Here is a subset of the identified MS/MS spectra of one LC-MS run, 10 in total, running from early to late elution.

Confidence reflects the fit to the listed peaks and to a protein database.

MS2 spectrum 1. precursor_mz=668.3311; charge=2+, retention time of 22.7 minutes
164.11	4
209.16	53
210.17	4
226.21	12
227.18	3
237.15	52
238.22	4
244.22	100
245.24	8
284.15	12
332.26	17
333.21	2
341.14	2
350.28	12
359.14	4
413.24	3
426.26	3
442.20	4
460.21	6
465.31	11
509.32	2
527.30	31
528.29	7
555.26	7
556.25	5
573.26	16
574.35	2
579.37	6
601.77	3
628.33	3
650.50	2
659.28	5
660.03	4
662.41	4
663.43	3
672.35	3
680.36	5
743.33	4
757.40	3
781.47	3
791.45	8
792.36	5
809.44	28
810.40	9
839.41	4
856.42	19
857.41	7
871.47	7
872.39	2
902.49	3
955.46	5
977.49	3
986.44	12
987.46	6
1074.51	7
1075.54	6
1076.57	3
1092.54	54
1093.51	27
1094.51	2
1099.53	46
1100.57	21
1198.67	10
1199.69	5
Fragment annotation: y2 +PK (244.22), y3 +D (359.14), y5 +PA (527.30), y7 +TE (757.40), y8 +N (871.47), y9 +D (986.44), y10 +I (1099.53), y11 +V (1198.67), b2 +HV (237.15), b3 +I (350.28), b4 +D (465.31), b5 +N (579.37), b6 +T (680.36), b7 +E (809.44), b9 +PA (977.49), b10 +D (1092.54), y2-H2O (226.21), y4-NH3 (413.24), y5-H2O (509.32), b3-H2O (332.26), b6-H2O (662.41), b7-H2O (791.45), b10-H2O (1074.51), a2 (209.16), a7 (781.47), y5 iso1 (528.29), b7 iso1 (810.40), y8 iso1 (872.39), y9 iso1 (987.46), b10 iso1 (1093.51), y10 iso1 (1100.57), y11 iso1 (1199.69)
Peptide matches: {"HVIDNTEPADPK": "99%"}

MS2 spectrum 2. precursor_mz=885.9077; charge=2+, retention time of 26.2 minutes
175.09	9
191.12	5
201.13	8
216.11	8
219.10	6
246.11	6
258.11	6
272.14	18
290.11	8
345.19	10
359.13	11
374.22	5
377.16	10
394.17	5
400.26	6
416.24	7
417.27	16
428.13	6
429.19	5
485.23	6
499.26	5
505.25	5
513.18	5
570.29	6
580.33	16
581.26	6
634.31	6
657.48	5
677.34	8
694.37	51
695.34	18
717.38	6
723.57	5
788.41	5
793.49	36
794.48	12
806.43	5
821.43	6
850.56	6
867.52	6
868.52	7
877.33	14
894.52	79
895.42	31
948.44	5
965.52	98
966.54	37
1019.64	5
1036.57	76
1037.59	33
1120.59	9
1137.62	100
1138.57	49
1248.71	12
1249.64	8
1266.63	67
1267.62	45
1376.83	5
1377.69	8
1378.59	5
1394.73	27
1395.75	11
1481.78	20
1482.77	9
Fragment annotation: y1 +R (175.09), y3 +NQ (417.27), y4 +Y (580.33), y5 +N (694.37), y6 +V (793.49), y7 +T (894.52), y8 +A (965.52), y9 +A (1036.57), y10 +T (1137.62), y11 +E (1266.63), y12 +Q (1394.73), y13 +S (1481.78), b2 +MS (219.10), b3 +A (290.11), b4 +S (377.16), b5 +Q (505.25), b6 +E (634.31), b8 +TA (806.43), y3-NH3 (400.26), y5-NH3 (677.34), y8-NH3 (948.44), y9-NH3 (1019.64), y10-NH3 (1120.59), y11-H2O (1248.71), y12-H2O (1376.83), y12-NH3 (1377.69), b2-H2O (201.13), b3-H2O (272.14), b4-H2O (359.13), b7-H2O (717.38), b8-H2O (788.41), a2 (191.12), y4 iso1 (581.26), y5 iso1 (695.34), y6 iso1 (794.48), y7 iso1 (895.42), y8 iso1 (966.54), y9 iso1 (1037.59), y10 iso1 (1138.57), y11 iso1 (1267.62), y12-NH3 iso1 (1378.59), y12 iso1 (1395.75), y13 iso1 (1482.77)
Peptide matches: {"MSASQETAATVNYNQR": "99%"}

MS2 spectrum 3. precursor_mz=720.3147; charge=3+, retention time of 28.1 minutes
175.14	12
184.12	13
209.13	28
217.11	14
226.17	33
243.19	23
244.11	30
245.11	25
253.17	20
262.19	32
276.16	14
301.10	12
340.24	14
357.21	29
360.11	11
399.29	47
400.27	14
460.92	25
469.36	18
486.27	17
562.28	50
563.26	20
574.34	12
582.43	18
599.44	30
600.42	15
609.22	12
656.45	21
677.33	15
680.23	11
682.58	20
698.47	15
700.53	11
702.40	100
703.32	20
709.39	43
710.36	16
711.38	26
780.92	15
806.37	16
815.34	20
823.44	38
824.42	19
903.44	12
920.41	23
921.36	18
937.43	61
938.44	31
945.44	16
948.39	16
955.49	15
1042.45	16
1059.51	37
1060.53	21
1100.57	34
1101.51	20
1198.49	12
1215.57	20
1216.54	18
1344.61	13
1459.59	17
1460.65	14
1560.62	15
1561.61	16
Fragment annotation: y2 +DK (262.19), y3 +H (399.29), y4 +Y (562.28), y5 +F (709.39), y6 +N (823.44), y7 +N (937.43), y8 +Y (1100.57), y9 +D (1215.57), y10 +E (1344.61), y11 +D (1459.59), y12 +T (1560.62), y12(2+) (780.92), b2 +NK (243.19), b3 +N (357.21), b4 +E (486.27), b6 +LT (700.53), b7 +D (815.34), b9 +ED (1059.51), y6-NH3 (806.37), y7-NH3 (920.41), y9-NH3 (1198.49), b2-NH3 (226.17), b3-NH3 (340.24), b5-NH3 (582.43), b9-NH3 (1042.45), b4(2+) or y2-H2O (244.11), b5 or y9-H2O(2+) (599.44), y3 iso1 (400.27), y4 iso1 (563.26), y5 iso1 (710.36), y6 iso1 (824.42), y7 iso1 (938.44), b9 iso1 (1060.53), y8 iso1 (1101.51), y9 iso1 (1216.54), y11 iso1 (1460.65), y12 iso1 (1561.61)
Peptide matches: {"NKNELTDEDYNNFYHDK": "99%"}

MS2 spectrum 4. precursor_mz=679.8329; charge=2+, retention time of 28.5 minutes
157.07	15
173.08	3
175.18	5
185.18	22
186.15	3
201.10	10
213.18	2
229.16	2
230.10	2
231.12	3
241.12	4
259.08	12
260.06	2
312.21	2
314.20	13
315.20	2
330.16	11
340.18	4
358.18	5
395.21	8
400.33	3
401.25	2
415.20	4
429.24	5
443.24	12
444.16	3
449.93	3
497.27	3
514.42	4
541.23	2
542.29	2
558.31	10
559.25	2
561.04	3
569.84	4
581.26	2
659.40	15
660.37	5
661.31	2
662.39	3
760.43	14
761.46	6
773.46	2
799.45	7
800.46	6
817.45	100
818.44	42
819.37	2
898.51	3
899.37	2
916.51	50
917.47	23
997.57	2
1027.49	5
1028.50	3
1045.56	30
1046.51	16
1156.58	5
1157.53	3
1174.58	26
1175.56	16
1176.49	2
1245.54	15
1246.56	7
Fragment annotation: y1 +R (175.18), y3 +GY (395.21), y4 +Y (558.31), y5 +T (659.40), y6 +T (760.43), y7 +G (817.45), y8 +V (916.51), y9 +E (1045.56), y10 +E (1174.58), y11 +A (1245.54), b2 +LA (185.18), b3 +E (314.20), b4 +E (443.24), b5 +V (542.29), y7-H2O (799.45), y8-H2O (898.51), y9-H2O (1027.49), b6-H2O (581.26), a4 (415.20), a8 (773.46), y1-H2O or a2 (157.07), b4 iso1 (444.16), y4 iso1 (559.25), y5 iso1 (660.37), y6 iso1 (761.46), y7 iso1 (818.44), y8 iso1 (917.47), y9 iso1 (1046.51), y10 iso1 (1175.56), y11 iso1 (1246.56)
Peptide matches: {"LAEEVGTTYGYR": "99%"}

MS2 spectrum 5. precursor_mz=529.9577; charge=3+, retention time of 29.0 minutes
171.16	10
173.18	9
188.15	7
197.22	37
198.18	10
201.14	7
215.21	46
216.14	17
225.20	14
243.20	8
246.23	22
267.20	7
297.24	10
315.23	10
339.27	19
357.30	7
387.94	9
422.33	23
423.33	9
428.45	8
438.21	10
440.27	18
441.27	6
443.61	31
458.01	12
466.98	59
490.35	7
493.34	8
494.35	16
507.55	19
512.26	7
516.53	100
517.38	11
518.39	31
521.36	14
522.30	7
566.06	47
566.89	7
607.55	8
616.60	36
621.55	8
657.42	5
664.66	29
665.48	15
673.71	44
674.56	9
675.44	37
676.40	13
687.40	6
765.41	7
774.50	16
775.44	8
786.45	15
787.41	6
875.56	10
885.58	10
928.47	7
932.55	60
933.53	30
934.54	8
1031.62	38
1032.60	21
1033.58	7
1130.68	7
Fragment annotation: y2 +VK (246.23), y3(2+) +E (188.15), y4 +D (490.35), y6 +GK (675.44), y7 +V (774.50), y7(2+) (387.94), y8 +T (875.56), y8(2+) (438.21), y9 +G (932.55), y9(2+) (466.98), y10 +V (1031.62), y10(2+) (516.53), y11 +V (1130.68), y11(2+) (566.06), y12(2+) +T (616.60), y13(2+) +N (673.71), b2 +EL (243.20), y6-H2O (657.42), y10-H2O(2+) (507.55), b2-H2O (225.20), b4-H2O (440.27), a2 (215.21), y6 iso1 (676.40), y7 iso1 (775.44), y9 iso1 (933.53), y10 iso1 (1032.60)
Peptide matches: {"ELNTVVGTVGKDEVK": "99%"}

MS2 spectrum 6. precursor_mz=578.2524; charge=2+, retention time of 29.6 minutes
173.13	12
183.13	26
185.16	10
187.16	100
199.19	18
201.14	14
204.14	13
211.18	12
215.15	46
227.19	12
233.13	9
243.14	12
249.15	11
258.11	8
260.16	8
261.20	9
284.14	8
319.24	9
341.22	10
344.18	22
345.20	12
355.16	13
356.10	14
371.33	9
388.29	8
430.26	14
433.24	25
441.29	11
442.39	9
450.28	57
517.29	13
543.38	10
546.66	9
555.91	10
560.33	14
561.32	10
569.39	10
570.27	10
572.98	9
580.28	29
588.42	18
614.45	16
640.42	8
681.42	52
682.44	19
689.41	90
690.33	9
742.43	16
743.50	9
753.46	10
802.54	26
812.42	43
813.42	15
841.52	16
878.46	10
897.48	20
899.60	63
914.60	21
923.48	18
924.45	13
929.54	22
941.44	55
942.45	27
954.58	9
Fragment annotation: y2 +GK (204.14), y3 +D (319.24), y4 +N (433.24), y5 +F (580.28), y6 +T (681.42), y6(2+) (341.22), y7 +M (812.42), y8 +E (941.44), b2 +DV (215.15), b3 +E (344.18), a2 (187.16), parent-H2O(2+) (569.39), y6 iso1 (682.44), y7 iso1 (813.42), y8 iso1 (942.45)
Peptide matches: {"DVEMTFNDGK": "99%"}

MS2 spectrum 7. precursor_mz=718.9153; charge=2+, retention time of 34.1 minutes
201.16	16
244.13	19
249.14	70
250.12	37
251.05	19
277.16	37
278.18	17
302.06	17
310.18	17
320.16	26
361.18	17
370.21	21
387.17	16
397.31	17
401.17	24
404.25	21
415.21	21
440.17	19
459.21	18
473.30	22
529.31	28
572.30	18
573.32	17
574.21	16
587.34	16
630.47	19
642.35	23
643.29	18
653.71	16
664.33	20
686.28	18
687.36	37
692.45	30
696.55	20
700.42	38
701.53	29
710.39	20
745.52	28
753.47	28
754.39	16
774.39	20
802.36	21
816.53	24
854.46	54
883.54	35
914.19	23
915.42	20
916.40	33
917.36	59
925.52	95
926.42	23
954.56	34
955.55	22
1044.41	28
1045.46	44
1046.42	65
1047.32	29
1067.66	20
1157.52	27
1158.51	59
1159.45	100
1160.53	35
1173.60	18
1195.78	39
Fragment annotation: y3 +PER (401.17), y4 +Q (529.31), y5 +I (642.35), y7 +QI (883.54), y8 +A (954.56), y9 +L (1067.66), y10 +Q (1195.78), b3 +LQQ (370.21), b6-H2O (664.33), y8 iso1 (955.55)
Peptide matches: {"LQQLAQIIQPER": "90%"}

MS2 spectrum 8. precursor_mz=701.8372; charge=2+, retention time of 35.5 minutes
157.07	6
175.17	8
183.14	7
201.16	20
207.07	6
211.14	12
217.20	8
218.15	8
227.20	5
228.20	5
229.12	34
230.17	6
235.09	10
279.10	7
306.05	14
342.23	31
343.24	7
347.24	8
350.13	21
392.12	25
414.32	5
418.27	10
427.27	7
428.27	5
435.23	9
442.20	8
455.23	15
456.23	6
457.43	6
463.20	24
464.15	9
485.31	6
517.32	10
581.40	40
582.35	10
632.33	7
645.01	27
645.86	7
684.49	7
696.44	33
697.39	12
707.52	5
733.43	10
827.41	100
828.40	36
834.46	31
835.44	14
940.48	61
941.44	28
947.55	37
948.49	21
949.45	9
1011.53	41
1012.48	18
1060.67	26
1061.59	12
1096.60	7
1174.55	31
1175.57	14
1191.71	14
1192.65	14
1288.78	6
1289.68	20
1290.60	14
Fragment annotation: y1 +R (175.17), y3 +TA (347.24), y4 +A (418.27), y5 +Y (581.40), y6 +D (696.44), y7 +M (827.41), y7(2+) (414.32), y8 +I (940.48), y9 +A (1011.53), y10 +Y (1174.55), y11 +D (1289.68), b2 +ID (229.12), b3 +Y (392.12), b4 +A (463.20), b6 +IM (707.52), y1-H2O (157.07), y2-H2O (228.20), b2-H2O (211.14), a2 (201.16), a4 (435.23), b4 iso1 (464.15), y5 iso1 (582.35), y6 iso1 (697.39), y7 iso1 (828.40), y8 iso1 (941.44), y9 iso1 (1012.48), y10 iso1 (1175.57), y11 iso1 (1290.60)
Peptide matches: {"IDYAIMDYATAR": "99%"}

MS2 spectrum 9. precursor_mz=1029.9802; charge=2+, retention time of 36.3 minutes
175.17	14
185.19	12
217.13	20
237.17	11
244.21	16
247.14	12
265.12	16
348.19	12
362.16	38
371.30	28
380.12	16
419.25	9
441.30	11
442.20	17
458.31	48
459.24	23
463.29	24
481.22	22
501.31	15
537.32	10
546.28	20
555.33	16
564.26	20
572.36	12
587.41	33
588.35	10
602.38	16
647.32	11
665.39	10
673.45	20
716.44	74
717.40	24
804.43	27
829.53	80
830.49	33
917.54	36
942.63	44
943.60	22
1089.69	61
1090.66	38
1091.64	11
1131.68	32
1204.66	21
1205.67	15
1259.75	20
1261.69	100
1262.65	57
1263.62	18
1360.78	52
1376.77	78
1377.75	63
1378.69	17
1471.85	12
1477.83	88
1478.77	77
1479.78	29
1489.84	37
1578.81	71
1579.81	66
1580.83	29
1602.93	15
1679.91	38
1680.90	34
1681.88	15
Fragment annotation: y1 +R (175.17), y3 +PV (371.30), y4 +S (458.31), y5 +E (587.41), y6 +E (716.44), y7 +I (829.53), y8 +I (942.63), y9 +F (1089.69), y10 +D (1204.66), y11 +G (1261.69), y12 +D (1376.77), y13 +T (1477.83), y14 +T (1578.81), y15 +T (1679.91), b2 +DT (217.13), b3 +Y (380.12), b4 +T (481.22), y4-NH3 (441.30), b3-H2O (362.16), b4-H2O (463.29), b5-H2O (564.26), b6-H2O (665.39), y5 iso1 (588.35), y6 iso1 (717.40), y7 iso1 (830.49), y8 iso1 (943.60), y9 iso1 (1090.66), y10 iso1 (1205.67), y11 iso1 (1262.65), y12 iso1 (1377.75), y13 iso1 (1478.77), y14 iso1 (1579.81), y15 iso1 (1680.90)
Peptide matches: {"DTYTTTDGDFIIEESPVR": "99%"}

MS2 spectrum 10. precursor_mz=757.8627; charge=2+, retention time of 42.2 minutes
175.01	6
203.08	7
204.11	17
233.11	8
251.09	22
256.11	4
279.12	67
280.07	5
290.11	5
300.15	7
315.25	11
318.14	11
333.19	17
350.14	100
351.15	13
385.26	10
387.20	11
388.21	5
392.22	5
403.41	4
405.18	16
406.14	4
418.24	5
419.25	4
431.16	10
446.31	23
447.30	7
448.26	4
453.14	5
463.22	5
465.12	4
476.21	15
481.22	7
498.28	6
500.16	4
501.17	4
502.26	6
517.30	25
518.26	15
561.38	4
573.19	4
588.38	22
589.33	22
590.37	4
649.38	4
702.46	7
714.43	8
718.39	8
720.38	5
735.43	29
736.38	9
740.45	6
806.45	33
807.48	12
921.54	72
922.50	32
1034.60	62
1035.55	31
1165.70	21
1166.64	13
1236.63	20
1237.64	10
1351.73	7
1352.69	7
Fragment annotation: y2 +GK (204.11), y3 +E (333.19), y4 +L (446.31), y5 +A (517.30), y6 +A (588.38), y7 +F (735.43), y8 +A (806.45), y9 +D (921.54), y10 +L (1034.60), y11 +M (1165.70), y12 +A (1236.63), y13 +D (1351.73), b2 +YD (279.12), b3 +A (350.14), b4 +M (481.22), y3-H2O (315.25), y7-NH3 (718.39), b4-H2O (463.22), a2 (251.09), a4 (453.14), b3 iso1 (351.15), y4 iso1 (447.30), y7 iso1 (736.38), y8 iso1 (807.48), y9 iso1 (922.50), y10 iso1 (1035.55), y11 iso1 (1166.64), y12 iso1 (1237.64), y13 iso1 (1352.69)
Peptide matches: {"YDAMLDAFAALEGK": "99%"}

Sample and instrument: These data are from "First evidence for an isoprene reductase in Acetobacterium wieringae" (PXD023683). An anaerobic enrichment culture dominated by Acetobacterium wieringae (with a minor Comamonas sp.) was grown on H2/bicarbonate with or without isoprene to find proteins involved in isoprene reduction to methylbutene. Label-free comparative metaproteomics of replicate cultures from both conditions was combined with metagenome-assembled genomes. Conditions of this sample: organism: enrichment culture (Acetobacterium wieringae and Comamonas sp.); material: cells; medium: H2/bicarbonate minimal medium; treatment: no isoprene; time: 10 days. The sample was digested using trypsin. MS2 spectra: HCD, acquired on Orbitrap Fusion Lumos. Expect fragment mass errors of up to 0.5 m/z.